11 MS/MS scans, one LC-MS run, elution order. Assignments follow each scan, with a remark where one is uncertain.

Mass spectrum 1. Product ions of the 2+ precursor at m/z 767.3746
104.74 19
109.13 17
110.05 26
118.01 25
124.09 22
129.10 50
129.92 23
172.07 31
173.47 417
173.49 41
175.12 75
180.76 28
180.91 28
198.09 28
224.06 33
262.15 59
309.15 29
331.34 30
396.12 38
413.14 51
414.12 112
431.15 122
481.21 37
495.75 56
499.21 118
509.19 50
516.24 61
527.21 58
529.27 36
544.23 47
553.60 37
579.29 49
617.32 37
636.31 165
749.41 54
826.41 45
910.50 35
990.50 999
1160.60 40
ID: DGSNGIP[Oxidation]GAIGPP[Oxidation]GHR - 35%
Annotation: 172.07 = int(NG) | 175.12 = y(1)+ | 413.14 = b(5)-H2O+ | 414.12 = b(5)-NH3+ | 431.15 = b(5)+ | 495.75 = y(10)++ | 516.24 = a(6)+ | 527.21 = b(6)-NH3+ | 544.23 = b(6)+ | 579.29 = y(5)+ | 636.31 = y(6)+ | 990.50 = y(10)+ | 1160.60 = y(12)+

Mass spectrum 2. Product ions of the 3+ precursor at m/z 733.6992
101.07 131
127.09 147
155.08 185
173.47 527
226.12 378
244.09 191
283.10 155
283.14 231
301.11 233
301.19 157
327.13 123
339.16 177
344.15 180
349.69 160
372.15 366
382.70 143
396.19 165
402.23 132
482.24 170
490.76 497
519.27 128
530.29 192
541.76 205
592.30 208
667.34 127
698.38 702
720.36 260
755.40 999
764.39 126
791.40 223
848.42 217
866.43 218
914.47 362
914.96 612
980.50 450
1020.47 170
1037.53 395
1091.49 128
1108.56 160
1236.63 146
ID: GDAGAP[Oxidation]GPAGPVGAAGPQGPAGATGPK - 60%
Annotation: 101.07 = Q immonium | 127.09 = int(GP-CO) | 155.08 = int(GP) | 226.12 = int(PQ) | 244.09 = b(3)+ | 283.10 = b(4)-H2O+ | 283.14 = int(GPQ) | 301.11 = b(4)+ | 301.19 = y(3)+ | 339.16 = int(AP[Oxidation]GP) | 344.15 = a(5)+ | 349.69 = y(8)++ | 372.15 = b(5)+ | 396.19 = int(P[Oxidation]GPAG) | 402.23 = y(4)+ | 482.24 = y(11)-NH3++ | 490.76 = y(11)++ | 519.27 = y(12)++ | 530.29 = y(6)+ | 698.38 = y(8)+ | 755.40 = y(9)+ | 866.43 = y(10)-NH3+ | 914.47 = y(22)++ | 914.96 = y(22)++ isotope | 980.50 = y(11)+ | 1020.47 = b(13)+ | 1037.53 = y(12)+ | 1091.49 = b(14)+ | 1108.56 = y(13)+ | 1236.63 = y(15)+

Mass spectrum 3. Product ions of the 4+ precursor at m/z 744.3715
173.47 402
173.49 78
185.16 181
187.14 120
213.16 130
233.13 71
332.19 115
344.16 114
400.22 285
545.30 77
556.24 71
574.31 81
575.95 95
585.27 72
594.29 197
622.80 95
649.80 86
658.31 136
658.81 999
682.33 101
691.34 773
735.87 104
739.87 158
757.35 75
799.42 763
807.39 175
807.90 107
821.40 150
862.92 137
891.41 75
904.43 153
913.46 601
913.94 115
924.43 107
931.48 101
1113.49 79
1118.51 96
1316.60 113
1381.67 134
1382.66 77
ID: IVQTYH[Carbamidomethyl]VNMAGTNPYTTINPQEINAK - 25%
Annotation: 185.16 = a(2)+ | 213.16 = b(2)+ | 332.19 = y(3)+ | 400.22 = b(6)++ | 574.31 = y(5)+ | 735.87 = y(13)-H2O++ | 739.87 = precursor-H2O++++ | 799.42 = b(6)+ | 913.46 = y(8)+ | 924.43 = b(16)++ | 1381.67 = y(24)++

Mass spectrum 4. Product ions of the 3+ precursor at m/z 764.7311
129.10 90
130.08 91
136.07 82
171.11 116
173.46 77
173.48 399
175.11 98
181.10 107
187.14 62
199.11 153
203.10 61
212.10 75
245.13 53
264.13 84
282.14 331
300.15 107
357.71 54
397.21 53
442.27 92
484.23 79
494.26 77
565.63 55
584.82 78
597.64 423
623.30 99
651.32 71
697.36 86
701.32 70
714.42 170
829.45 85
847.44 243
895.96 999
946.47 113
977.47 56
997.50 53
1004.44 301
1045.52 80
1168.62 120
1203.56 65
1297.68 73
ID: TTPTTPPALDEPEIN[Deamidated]GSKPAVR - 90%
PTMs: deamidation on N15
Formula: C99H162N26O36
Share of listed intensity explained: 57%
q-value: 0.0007
Protein: Kinectin-like isoform X2 (ROHU_037299, A0A498LSE6)
Annotation: 171.11 = int(AV) | 175.11 = a(2)+ | 181.10 = int(TP-H2O) | 199.11 = int(TP) | 203.10 = b(2)+ | 282.14 = b(3)-H2O+ | 300.15 = b(3)+ | 357.71 = y(7)++ | 397.21 = int(PTTP) | 442.27 = y(4)+ | 484.23 = b(5)-H2O+ | 494.26 = int(PTTPP) | 584.82 = y(11)++ | 623.30 = int(PPALDE) | 697.36 = y(20)+++ | 714.42 = y(7)+ | 829.45 = y(8)+ | 847.44 = y(16)++ | 895.96 = y(17)++ | 1168.62 = y(11)+

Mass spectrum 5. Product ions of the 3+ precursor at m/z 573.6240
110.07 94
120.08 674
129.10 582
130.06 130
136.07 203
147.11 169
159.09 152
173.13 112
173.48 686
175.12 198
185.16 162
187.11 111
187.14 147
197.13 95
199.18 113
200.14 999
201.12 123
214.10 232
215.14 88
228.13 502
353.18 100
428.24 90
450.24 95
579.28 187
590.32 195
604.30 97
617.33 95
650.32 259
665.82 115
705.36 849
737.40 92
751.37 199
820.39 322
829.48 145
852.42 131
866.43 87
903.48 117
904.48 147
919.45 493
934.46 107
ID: KIYNAFETTAEQFR as its M+1 isotope - 99%
PTMs: none
Formula: C78H116N20O24
Share of listed intensity explained: 24%
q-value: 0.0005
Annotation: 120.08 = F immonium | 136.07 = Y immonium | 175.12 = y(1)+ | 450.24 = y(3)+ | 579.28 = y(4)+ | 590.32 = b(5)+ | 650.32 = y(5)+ | 737.40 = b(6)+ | 751.37 = y(6)+ | 852.42 = y(7)+ | 866.43 = b(7)+

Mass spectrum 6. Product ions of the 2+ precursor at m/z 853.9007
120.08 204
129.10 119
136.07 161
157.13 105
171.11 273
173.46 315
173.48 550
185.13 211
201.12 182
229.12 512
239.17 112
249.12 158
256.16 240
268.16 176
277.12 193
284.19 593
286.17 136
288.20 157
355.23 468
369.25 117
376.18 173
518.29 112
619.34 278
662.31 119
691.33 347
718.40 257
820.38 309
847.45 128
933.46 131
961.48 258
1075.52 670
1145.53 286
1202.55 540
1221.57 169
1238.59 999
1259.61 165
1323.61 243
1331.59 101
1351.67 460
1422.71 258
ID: MELEGPDIEGPEGGFK as its M+2 isotope - 90%
PTMs: none
Formula: C74H113N17O27S
Share of listed intensity explained: 19%
Protein: Neuroblast differentiation-associated AHNAK isoform X1 (ROHU_014471, A0A498NSX2)
Annotation: 120.08 = F immonium | 129.10 = y(1)-H2O+ | 691.33 = y(7)+ | 820.38 = y(8)+ | 933.46 = y(9)+ | 1145.53 = y(11)+ | 1202.55 = y(12)+ | 1331.59 = y(13)+

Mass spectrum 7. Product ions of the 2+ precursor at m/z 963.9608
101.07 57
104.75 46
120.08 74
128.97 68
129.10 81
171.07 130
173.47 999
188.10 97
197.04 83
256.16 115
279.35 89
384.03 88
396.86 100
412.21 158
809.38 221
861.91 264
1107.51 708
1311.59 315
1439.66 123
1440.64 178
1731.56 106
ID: GFP[Oxidation]GIQGFP[Oxidation]GQP[Oxidation]GFYGPR - 35%
Annotation: 101.07 = Q immonium | 120.08 = F immonium | 171.07 = int(P[Oxidation]G) | 412.21 = int(P[Oxidation]GIQ) | 809.38 = y(7)+ | 861.91 = y(16)++ | 1107.51 = y(10)+ | 1311.59 = y(12)+ | 1439.66 = y(13)+

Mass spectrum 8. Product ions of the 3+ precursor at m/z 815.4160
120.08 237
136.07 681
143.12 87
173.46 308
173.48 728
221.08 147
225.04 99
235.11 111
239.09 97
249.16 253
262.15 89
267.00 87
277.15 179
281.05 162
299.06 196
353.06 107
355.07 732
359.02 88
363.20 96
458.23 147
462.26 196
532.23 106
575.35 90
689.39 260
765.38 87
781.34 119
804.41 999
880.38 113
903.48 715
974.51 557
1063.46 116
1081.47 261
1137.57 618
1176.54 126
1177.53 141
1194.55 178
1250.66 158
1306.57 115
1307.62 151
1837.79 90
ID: YLDSTSNVGSGIIYAVN[Deamidated]NIVTSR - 98%
PTMs: deamidation on N17
Formula: C106H170N28O38
Share of listed intensity explained: 60%
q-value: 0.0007
Protein: Phosphorylase b kinase regulatory subunit (ROHU_015029, A0A498NR97)
Annotation: 136.07 = Y immonium | 235.11 = int(YA) | 249.16 = a(2)+ | 262.15 = y(2)+ | 277.15 = b(2)+ | 363.20 = y(3)+ | 462.26 = y(4)+ | 575.35 = y(5)+ | 689.39 = y(6)+ | 781.34 = b(7)+ | 804.41 = y(7)+ | 903.48 = y(8)+ | 974.51 = y(9)+ | 1063.46 = b(11)-H2O+ | 1081.47 = b(11)+ | 1137.57 = y(10)+ | 1176.54 = b(12)-H2O+ | 1177.53 = b(12)-NH3+ | 1194.55 = b(12)+ | 1250.66 = y(11)+

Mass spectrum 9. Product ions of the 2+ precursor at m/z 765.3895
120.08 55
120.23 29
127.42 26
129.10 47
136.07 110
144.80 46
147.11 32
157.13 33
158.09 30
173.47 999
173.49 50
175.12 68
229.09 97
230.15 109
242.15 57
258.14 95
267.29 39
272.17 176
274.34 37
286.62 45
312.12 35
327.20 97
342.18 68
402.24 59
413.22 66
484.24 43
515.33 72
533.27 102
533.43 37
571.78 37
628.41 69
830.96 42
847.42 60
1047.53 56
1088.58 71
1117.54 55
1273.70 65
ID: [Carbamyl]-NALAAAQFLEADPR - 85%
PTMs: carbamylation on the N-terminus
Formula: C66H104N20O22
Share of listed intensity explained: 25%
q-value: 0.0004
Annotation: 120.08 = F immonium | 158.09 = y(1)-NH3+ | 175.12 = y(1)+ | 229.09 = b(2)+ | 272.17 = y(2)+ | 327.20 = int(ALAA) | 342.18 = b(3)+ | 413.22 = b(4)+ | 484.24 = b(5)+ | 847.42 = y(7)+ | 1117.54 = y(10)+

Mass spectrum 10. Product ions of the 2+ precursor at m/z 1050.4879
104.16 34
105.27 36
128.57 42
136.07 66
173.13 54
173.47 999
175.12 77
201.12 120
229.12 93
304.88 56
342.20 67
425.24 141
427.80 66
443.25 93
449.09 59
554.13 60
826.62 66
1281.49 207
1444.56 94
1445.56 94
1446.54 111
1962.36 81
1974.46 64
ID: DLITVLYGDQEGQDDFDR as its M+1 isotope - 90%
PTMs: none
Formula: C90H135N23O35
Share of listed intensity explained: 38%
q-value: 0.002
Annotation: 136.07 = Y immonium | 175.12 = y(1)+ | 201.12 = a(2)+ | 229.12 = b(2)+ | 342.20 = b(3)+ | 425.24 = b(4)-H2O+ | 443.25 = b(4)+ | 1281.49 = y(11)+ | 1444.56 = y(12)+ | 1445.56 = y(12)+ isotope

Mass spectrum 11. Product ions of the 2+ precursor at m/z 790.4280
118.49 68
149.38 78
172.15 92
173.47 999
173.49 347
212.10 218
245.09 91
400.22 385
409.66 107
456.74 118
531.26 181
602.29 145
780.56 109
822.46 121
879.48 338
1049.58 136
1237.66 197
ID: [Carbamyl]-SVIGMAVGAGAYILSK - 40%
Annotation: 212.10 = b(2)-H2O+ | 400.22 = b(4)+ | 531.26 = b(5)+ | 602.29 = b(6)+ | 822.46 = y(8)+ | 879.48 = y(9)+ | 1049.58 = y(11)+ | 1237.66 = y(13)+

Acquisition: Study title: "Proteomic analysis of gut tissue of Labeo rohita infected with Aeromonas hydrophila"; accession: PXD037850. The sample was taken from Labeo rohita. Experimental condition: material: intestine tissue; treatment: vehicle (PBS injection); time: 48 hours post infection. The digest was prepared with trypsin. Spectra were acquired by HCD fragmentation; the instrument was Orbitrap Fusion.